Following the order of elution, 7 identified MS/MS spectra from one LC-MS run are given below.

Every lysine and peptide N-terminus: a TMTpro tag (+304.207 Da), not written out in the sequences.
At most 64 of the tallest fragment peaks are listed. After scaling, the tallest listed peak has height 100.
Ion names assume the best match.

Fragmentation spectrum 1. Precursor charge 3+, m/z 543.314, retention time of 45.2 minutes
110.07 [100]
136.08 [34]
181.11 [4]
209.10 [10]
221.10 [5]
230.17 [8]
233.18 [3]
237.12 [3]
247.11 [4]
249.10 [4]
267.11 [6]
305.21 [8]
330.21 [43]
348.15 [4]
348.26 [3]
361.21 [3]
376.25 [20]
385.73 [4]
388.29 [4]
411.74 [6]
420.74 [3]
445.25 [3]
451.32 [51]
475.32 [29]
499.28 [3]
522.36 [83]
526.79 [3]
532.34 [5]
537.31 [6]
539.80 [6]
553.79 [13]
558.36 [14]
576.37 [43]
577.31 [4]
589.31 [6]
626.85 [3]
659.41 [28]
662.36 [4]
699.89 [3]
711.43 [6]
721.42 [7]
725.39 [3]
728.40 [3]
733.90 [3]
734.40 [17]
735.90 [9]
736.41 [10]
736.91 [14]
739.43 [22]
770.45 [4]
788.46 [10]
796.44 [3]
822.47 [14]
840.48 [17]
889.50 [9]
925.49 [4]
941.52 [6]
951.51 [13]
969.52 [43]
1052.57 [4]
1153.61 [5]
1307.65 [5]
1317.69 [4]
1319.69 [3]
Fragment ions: 110.07 immonium H, 522.36 y2, 451.32 y1, 330.21 y3++, 969.52 b6, 576.37 b3, 136.08 immonium Y, 475.32 b2, 659.41 y3, 739.43 b4, 376.25 b1, 840.48 b5, 822.47 b5-H2O, 558.36 b3-H2O, 951.51 b6-H2O, 553.79 b7++, 788.46 y4, 209.10 internal-HA, 889.50 y5, 305.21 cleaved tag, 721.42 b4-H2O, 941.52 a6, 537.31 precursor-H2O+++, 589.31 b8++, 267.11 internal-EH, 711.43 a4, 1153.61 y7, 385.73 y4-H2O++, 770.45 y4-H2O, 181.11 internal-HA-CO, 577.31 y7++, 1052.57 y6, 249.10 internal-EH-H2O, 626.85 y8++, 445.25 y5++, 348.26 a1, 526.79 y6++
Peptide: AVTYTEHAK
How sure: 99%
Modifications: only the fixed ones
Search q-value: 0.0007
Organism: Homo sapiens

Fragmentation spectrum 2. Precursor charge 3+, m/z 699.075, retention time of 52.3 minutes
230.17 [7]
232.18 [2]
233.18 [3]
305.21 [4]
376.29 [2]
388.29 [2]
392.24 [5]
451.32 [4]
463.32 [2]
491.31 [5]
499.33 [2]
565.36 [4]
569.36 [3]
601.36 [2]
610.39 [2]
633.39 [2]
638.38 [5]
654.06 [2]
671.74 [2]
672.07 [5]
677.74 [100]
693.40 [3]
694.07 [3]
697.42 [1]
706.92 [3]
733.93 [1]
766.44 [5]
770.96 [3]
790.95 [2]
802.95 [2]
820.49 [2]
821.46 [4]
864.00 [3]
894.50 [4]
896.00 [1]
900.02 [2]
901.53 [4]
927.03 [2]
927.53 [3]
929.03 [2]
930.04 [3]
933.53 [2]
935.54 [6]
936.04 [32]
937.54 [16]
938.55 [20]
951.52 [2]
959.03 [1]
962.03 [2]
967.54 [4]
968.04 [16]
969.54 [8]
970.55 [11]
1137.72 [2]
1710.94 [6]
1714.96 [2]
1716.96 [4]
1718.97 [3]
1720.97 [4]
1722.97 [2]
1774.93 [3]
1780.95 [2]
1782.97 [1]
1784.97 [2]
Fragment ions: 677.74 precursor-CH4SO+++, 766.44 b4, 491.31 b2, 392.24 b1, 638.38 b3, 451.32 y1, 894.50 b5, 305.21 cleaved tag, 565.36 y2, 770.96 y8-CH4SO++, 569.36 y5-CH4SO++, 693.40 precursor-NH3+++, 951.52 b6, 499.33 y3++, 802.95 y8++, 1137.72 y5-CH4SO, 601.36 y5++, 610.39 a3, 463.32 a2
Peptide: SVFQQGM(+15.99)KNK
How sure: 90%
Modifications: oxidation on M7
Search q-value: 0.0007

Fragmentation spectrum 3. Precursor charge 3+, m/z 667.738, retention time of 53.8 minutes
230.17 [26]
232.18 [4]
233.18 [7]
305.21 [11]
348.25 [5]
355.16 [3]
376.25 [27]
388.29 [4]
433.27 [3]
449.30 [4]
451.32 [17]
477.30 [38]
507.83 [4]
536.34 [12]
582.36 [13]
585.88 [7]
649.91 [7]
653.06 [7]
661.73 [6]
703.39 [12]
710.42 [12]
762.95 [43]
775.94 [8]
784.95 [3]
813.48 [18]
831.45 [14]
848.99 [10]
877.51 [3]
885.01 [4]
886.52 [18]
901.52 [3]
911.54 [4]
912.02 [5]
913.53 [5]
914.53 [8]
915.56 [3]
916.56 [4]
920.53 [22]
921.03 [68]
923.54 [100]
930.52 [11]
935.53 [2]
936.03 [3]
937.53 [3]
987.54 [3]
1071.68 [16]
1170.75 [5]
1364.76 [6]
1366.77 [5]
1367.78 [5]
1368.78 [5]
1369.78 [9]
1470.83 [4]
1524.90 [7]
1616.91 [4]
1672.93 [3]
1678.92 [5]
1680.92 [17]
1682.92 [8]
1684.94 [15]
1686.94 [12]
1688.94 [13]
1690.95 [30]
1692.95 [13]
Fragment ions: 762.95 y8++, 477.30 b2, 376.25 b1, 813.48 y9++, 451.32 y1, 1071.68 y4, 831.45 b5, 582.36 y2, 710.42 b8++, 536.34 y4++, 703.39 b4, 930.52 b6, 305.21 cleaved tag, 775.94 b9++, 1524.90 y8, 649.91 y6++, 585.88 y5++, 661.73 precursor-H2O+++, 1170.75 y5, 348.25 a1, 449.30 a2, 507.83 y3++, 355.16 internal-PEQ, 987.54 b7
Peptide: ATPEQVGKMK
How sure: 99%
Modifications: only the fixed ones
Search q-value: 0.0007
Organism: Homo sapiens

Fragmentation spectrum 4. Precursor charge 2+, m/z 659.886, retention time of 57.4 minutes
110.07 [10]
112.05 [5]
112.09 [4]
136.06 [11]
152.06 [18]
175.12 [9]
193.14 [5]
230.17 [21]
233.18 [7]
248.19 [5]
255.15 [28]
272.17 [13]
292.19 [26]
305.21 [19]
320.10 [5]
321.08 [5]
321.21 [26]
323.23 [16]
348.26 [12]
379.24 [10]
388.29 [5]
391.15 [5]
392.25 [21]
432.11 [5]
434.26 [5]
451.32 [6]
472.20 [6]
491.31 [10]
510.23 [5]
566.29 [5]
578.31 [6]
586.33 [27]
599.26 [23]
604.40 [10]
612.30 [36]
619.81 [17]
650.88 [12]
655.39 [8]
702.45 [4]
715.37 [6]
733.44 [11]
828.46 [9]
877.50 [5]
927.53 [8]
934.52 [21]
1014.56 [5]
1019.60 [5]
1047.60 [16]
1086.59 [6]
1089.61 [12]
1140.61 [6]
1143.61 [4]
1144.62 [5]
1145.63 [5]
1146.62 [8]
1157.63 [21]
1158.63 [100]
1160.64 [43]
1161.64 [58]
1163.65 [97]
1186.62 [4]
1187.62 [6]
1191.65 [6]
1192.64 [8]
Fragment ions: 255.15 y2-NH3, 586.33 y6, 392.25 b1, 934.52 b7, 305.21 cleaved tag, 1047.60 b8, 272.17 y2, 650.88 precursor-H2O++, 733.44 b4, 491.31 b2, 604.40 b3, 828.46 y8, 175.12 y1, 927.53 y9, 715.37 y7, 1019.60 a8, 877.50 b6, 112.09 immonium R-NH3
Peptide: SVLEGSGLPR
How sure: 99%
Modifications: only the fixed ones
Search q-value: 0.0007
Organism: Homo sapiens

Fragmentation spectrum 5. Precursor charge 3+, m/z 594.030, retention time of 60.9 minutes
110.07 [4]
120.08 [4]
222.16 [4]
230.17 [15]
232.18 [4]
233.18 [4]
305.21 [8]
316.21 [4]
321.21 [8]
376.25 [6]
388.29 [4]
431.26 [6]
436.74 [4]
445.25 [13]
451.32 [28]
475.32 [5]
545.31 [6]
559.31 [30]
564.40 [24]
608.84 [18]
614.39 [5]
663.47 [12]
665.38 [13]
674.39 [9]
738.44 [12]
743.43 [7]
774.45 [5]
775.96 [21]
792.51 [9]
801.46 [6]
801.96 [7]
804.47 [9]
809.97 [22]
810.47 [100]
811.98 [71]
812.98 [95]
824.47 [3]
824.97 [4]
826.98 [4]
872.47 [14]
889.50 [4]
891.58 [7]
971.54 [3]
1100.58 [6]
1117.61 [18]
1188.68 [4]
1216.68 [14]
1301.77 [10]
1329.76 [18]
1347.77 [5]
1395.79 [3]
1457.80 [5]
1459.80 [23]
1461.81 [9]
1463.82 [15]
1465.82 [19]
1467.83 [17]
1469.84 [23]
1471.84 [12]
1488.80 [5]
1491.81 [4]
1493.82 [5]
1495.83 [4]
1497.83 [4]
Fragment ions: 559.31 b7++, 451.32 y1, 564.40 y2, 1117.61 b7, 1329.76 b9, 608.84 b8++, 872.47 b5-NH3, 1216.68 b8, 445.25 b5++, 665.38 b9++, 663.47 y3, 1301.77 a9, 792.51 y4, 305.21 cleaved tag, 743.43 b4-NH3, 891.58 y5, 1100.58 b7-NH3, 436.74 b5-NH3++, 1188.68 a8, 889.50 b5, 971.54 b6-NH3
Peptide: IREGQ(+0.98)VEVLK
How sure: 95%
Modifications: deamidation on Q5
Organism: Homo sapiens

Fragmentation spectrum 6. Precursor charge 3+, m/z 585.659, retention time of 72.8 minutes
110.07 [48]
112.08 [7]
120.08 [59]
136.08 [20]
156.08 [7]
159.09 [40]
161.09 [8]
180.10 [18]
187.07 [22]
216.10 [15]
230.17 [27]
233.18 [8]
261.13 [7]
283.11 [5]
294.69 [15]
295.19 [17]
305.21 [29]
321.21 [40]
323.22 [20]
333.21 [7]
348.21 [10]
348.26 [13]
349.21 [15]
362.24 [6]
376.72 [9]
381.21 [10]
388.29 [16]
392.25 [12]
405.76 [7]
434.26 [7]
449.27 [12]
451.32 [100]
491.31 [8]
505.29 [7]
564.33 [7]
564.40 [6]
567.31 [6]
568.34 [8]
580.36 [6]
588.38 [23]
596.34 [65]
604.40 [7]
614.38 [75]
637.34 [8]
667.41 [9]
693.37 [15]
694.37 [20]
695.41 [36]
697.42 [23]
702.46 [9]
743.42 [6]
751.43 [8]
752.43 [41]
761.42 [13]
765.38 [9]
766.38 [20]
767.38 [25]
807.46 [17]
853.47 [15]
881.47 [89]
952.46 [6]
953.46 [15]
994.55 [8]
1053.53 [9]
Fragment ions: 451.32 y1, 881.47 b6, 614.38 y2, 596.34 b3, 120.08 immonium F, 752.43 b5, 695.41 b4, 305.21 cleaved tag, 697.42 y3-CH4SO, 187.07 internal-GE, 136.08 immonium Y, 853.47 a6, 349.21 y3-CH4SO++, 761.42 y3, 449.27 b2, 381.21 y3++, 667.41 a4, 568.34 a3, 994.55 b7, 564.33 precursor-CH4SO+++, 261.13 internal-LM(+15.99), 362.24 b1
Peptide: GSFVGELM(+15.99)YK
How sure: 99%
Modifications: oxidation on M8
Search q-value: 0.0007
Organism: Homo sapiens

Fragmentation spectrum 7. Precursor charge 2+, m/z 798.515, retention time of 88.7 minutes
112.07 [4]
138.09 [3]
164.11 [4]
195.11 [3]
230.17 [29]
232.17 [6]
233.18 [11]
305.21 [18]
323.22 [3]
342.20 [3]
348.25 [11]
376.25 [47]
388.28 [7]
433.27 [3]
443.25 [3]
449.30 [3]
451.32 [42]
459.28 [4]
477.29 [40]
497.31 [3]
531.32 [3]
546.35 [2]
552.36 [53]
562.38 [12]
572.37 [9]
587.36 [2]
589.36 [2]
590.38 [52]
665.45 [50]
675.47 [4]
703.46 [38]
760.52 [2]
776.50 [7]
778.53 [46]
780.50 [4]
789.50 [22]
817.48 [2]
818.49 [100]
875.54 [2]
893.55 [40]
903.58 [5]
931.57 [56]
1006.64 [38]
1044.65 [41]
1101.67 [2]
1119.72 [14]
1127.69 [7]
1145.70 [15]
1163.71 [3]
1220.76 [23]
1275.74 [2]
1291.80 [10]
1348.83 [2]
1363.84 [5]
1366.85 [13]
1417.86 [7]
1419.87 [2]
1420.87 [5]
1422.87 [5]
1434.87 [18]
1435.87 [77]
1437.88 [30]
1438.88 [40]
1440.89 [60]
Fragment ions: 818.49 b5, 931.57 b6, 552.36 y2, 590.38 b3, 665.45 y3, 376.25 b1, 778.53 y4, 451.32 y1, 1044.65 b7, 477.29 b2, 893.55 y5, 703.46 b4, 1006.64 y6, 1220.76 y8, 789.50 precursor-H2O++, 305.21 cleaved tag, 1145.70 b8, 1119.72 y7, 562.38 a3, 348.25 a1, 572.37 b3-H2O, 1127.69 b8-H2O, 903.58 a6, 459.28 b2-H2O, 675.47 a4, 443.25 internal-TIID, 449.30 a2, 342.20 internal-IID, 875.54 y5-H2O, 760.52 y4-H2O
Peptide: ATIIDILTK
How sure: 99%
Modifications: only the fixed ones
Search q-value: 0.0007
Organism: Homo sapiens

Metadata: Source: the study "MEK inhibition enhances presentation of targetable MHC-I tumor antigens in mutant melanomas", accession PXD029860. This sample is of Homo sapiens origin. Experimental condition: strain: SK-MEL-28; material: melanoma cells. Proteolysis: trypsin. Spectra were acquired by HCD fragmentation; the instrument was Orbitrap Exploris 480.